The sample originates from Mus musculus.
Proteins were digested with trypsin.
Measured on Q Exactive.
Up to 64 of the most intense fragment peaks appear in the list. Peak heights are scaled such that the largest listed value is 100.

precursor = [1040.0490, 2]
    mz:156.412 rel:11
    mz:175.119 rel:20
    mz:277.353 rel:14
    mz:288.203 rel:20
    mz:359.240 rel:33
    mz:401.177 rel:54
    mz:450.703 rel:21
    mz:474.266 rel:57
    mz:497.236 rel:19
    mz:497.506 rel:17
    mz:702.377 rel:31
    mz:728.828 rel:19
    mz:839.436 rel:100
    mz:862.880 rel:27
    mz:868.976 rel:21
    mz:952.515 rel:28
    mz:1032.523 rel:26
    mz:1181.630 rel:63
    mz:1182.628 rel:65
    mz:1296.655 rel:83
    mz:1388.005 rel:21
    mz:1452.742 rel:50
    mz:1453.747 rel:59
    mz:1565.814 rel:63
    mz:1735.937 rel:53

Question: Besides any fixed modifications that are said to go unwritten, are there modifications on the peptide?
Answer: Yes, this peptide has formylation on K7.

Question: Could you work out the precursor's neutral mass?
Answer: 2078.083 Da = 2 × (m/z − 1.00728).

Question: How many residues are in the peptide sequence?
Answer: Residues: 18.

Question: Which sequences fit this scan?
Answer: NTQGILK[Formyl]DTQLHLDDALR, 0.90

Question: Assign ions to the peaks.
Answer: y(7) at 839.436 | y(11) at 1296.655 | y(10) M+1 at 1182.628 | y(13) at 1565.814 | y(10) at 1181.630 | y(12) M+1 at 1453.747 | y(4) at 474.266 | b(4) at 401.177 | y(15) at 1735.937 | y(12) at 1452.742 | y(3) at 359.240 | y(6) at 702.377 | y(8) at 952.515 | y(1) at 175.119 | y(2) at 288.203 | b(5)-NH3 at 497.236

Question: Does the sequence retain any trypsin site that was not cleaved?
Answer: Zero.

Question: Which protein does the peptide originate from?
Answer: Myosin-2 (Myh2, G3UW82), residues 1652 to 1669; it is shared, with other genes numbering 2.